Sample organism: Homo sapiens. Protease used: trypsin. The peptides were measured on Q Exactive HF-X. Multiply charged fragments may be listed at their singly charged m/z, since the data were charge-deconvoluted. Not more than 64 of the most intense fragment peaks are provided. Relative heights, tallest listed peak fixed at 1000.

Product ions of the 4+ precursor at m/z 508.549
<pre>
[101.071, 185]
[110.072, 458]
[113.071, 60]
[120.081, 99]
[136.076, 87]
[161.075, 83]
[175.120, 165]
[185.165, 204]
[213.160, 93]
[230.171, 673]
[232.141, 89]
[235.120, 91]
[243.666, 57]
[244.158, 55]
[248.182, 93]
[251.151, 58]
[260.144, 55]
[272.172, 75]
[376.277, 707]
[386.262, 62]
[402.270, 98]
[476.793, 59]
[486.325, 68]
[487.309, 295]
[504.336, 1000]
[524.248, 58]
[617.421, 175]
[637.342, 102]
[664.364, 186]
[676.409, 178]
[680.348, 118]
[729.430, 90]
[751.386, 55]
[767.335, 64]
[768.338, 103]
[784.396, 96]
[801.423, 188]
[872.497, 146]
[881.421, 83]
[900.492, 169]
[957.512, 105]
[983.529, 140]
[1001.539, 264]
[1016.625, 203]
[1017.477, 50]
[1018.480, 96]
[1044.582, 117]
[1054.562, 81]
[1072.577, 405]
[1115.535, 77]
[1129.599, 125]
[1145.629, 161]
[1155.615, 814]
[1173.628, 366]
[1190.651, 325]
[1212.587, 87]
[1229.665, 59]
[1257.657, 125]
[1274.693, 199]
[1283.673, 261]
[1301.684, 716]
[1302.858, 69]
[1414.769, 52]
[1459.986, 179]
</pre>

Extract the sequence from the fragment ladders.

For the precursor at m/z 508.549 in charge state 4+, the neutral mass is 2030.167 Da.

y ladder, read from the C-terminal end, beginning with water plus a proton (19.018):
y1 376.277: +357.259 = K(+229.16)
y2 504.336: +128.059 = Q
y3 617.421: +113.085 = L/I
Gap between the last y ion and the whole peptide (MH+): 1413.75 = residues left unassigned

b fragments, read from the N-terminus, starting with one proton (1.007):
b ion 664.364: +663.357 = residues left unassigned
b ion 801.423: +137.059 = H
b ion 900.492: +99.069 = V
b ion 1001.539: +101.047 = T
b ion 1072.577: +71.038 = A
b ion 1173.628: +101.051 = T
b ion 1301.684: +128.056 = Q
b ion 1414.769: +113.085 = L/I
Whole peptide (MH+, less water) minus the last b ion: 598.39 = residues left unassigned

These singly charged ions give only part of the sequence: [663.357 Da]HVTATQLLQK[TMT6plex]. Read L as L or I.

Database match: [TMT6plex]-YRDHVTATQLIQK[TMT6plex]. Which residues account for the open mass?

663.357: [TMT6plex]-YRD, 663.354 by calculation
The whole peptide comes to 2030.168 Da, against 2030.167 measured.

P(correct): 99%
Fragment assignments: 101.071 imm Q, 110.072 imm H, 136.076 imm Y, 230.171 tag ion, 244.158 y2-NH3^2, 376.277 y1, 486.325 y2-H2O, 487.309 y2-NH3, 504.336 y2, 617.421 y3, 664.364 b3, 784.396 b4-NH3, 801.423 b4, 872.497 a5, 900.492 b5, 983.529 b6-H2O, 1001.539 b6, 1044.582 a7, 1054.562 b7-H2O, 1072.577 b7, 1145.629 a8, 1155.615 b8-H2O, 1173.628 b8, 1283.673 b9-H2O, 1301.684 b9, 1414.769 b10